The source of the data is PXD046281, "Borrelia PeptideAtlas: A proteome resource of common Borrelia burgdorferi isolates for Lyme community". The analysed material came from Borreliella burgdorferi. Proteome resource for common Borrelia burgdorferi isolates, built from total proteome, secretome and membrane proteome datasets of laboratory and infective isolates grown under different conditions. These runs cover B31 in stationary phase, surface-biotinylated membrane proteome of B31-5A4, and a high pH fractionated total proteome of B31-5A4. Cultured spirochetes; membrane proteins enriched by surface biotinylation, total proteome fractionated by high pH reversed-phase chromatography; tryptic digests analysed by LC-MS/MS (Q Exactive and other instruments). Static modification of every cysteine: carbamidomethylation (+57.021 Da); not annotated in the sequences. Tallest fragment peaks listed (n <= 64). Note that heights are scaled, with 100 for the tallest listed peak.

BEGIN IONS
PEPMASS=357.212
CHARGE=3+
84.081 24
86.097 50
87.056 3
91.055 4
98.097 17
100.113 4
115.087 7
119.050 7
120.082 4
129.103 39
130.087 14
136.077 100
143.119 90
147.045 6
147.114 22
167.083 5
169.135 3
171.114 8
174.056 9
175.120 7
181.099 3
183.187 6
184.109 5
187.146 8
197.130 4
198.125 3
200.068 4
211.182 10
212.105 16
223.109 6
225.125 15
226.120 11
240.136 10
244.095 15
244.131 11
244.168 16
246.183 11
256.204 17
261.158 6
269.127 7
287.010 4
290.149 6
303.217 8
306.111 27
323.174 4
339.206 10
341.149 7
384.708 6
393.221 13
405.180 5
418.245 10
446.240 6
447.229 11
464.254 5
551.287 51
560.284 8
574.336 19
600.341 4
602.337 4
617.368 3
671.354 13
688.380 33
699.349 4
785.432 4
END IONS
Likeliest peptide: unidentified